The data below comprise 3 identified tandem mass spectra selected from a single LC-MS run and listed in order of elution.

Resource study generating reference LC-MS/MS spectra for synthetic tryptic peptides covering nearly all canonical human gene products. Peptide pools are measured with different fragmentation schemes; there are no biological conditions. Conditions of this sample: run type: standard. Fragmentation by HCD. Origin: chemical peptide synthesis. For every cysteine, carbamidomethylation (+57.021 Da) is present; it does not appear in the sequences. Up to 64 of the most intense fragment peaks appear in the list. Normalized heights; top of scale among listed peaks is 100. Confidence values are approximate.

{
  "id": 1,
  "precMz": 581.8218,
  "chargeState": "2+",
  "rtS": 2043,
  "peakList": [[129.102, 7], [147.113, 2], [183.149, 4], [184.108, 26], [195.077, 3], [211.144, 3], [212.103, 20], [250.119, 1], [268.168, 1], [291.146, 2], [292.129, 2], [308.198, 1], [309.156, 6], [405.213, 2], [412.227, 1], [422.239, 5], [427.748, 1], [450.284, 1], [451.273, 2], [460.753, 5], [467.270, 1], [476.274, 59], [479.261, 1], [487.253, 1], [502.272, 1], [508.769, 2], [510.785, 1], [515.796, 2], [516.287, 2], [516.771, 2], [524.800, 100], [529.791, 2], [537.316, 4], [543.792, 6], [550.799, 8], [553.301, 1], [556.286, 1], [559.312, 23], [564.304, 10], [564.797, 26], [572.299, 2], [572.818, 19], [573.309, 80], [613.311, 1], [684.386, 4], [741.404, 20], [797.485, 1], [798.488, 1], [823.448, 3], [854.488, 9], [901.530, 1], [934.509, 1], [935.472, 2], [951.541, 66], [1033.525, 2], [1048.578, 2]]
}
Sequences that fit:
1. NPPLGFSFRK (prob. 0.99)
Precursor mass error: -0.4 ppm | Matched intensity: 81%
Identified fragments: 129.10 is y1-H2O; 147.11 is y1; 183.15 is internal-PL-CO; 184.11 is a2; 195.08 is b2-NH3; 211.14 is internal-PL; 212.10 is b2; 268.17 is internal-PLG; 291.15 is b3-H2O; 292.13 is b3-NH3; 308.20 is internal-PPL; 309.16 is b3; 405.21 is b4-NH3; 422.24 is b4; 427.75 is y7²⁺; 450.28 is y3; 467.27 is y8-H2O²⁺; 476.27 is y8²⁺; 479.26 is b5; 508.77 is b9²⁺; 515.80 is y9-H2O²⁺; 516.29 is y9-NH3²⁺; 524.80 is y9²⁺; 537.32 is y4; 572.82 is p-H2O²⁺; 573.31 is p-NH3²⁺; 684.39 is y5; 741.40 is y6; 854.49 is y7; 934.51 is y8-NH3; 951.54 is y8

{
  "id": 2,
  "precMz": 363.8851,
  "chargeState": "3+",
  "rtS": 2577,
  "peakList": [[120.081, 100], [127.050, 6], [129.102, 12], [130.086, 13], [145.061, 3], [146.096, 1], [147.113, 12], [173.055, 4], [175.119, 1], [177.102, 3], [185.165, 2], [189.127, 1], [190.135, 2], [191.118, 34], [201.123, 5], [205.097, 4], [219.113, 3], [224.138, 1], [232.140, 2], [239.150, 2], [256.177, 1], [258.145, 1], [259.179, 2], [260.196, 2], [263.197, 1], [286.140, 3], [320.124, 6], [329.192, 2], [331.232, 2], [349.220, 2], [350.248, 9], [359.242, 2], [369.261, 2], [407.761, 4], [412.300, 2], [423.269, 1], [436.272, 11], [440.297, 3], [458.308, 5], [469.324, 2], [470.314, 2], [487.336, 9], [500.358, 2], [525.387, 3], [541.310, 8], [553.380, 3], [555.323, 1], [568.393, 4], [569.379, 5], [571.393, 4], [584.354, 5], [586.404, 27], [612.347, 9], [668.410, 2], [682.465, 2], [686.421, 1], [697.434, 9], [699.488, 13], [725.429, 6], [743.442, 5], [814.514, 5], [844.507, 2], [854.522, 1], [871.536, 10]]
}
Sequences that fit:
1. AFGDIVRALK (prob. 0.99)
Precursor mass error: -0.7 ppm | Matched intensity: 74%
Identified fragments: 120.08 is immonium F; 129.10 is y1-H2O; 130.09 is y1-NH3; 145.06 is internal-GD-CO; 147.11 is y1; 173.06 is internal-GD; 177.10 is internal-FG-CO; 191.12 is a2; 205.10 is internal-FG; 219.11 is b2; 256.18 is internal-VR; 260.20 is y2; 286.14 is internal-GDI; 320.12 is internal-FGD; 331.23 is y3; 350.25 is y6²⁺; 369.26 is internal-IVR; 407.76 is y7²⁺; 436.27 is y8²⁺; 440.30 is internal-IVRA; 469.32 is y4-H2O; 470.31 is y4-NH3; 487.34 is y4; 569.38 is y5-NH3; 586.40 is y5; 682.47 is y6-NH3; 699.49 is y6; 814.51 is y7; 871.54 is y8

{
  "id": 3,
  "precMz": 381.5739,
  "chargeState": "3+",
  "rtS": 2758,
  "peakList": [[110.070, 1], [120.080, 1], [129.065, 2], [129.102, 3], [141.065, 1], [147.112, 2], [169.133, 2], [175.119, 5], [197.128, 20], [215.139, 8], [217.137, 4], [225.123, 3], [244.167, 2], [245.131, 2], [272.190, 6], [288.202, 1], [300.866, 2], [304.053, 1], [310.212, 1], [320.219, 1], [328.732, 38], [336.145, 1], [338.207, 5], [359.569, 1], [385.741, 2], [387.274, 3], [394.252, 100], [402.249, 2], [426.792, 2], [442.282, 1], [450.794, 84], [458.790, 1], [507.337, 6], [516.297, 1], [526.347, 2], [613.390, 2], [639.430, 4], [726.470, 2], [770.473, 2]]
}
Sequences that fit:
1. ELLMLRVLR (prob. 0.99)
Precursor mass error: -0.6 ppm | Matched intensity: 85%
Identified fragments: 175.12 is y1; 215.14 is a2; 217.14 is internal-LM-CO; 225.12 is b2-H2O; 245.13 is internal-LM; 272.19 is y4²⁺; 288.20 is y2; 300.87 is y7³⁺; 320.22 is y5-NH3²⁺; 328.73 is y5²⁺; 338.21 is b3-H2O; 385.74 is y6-NH3²⁺; 387.27 is y3; 394.25 is y6²⁺; 442.28 is y7-NH3²⁺; 450.79 is y7²⁺; 507.34 is y8²⁺; 526.35 is y4-NH3; 639.43 is y5-NH3; 770.47 is y6-NH3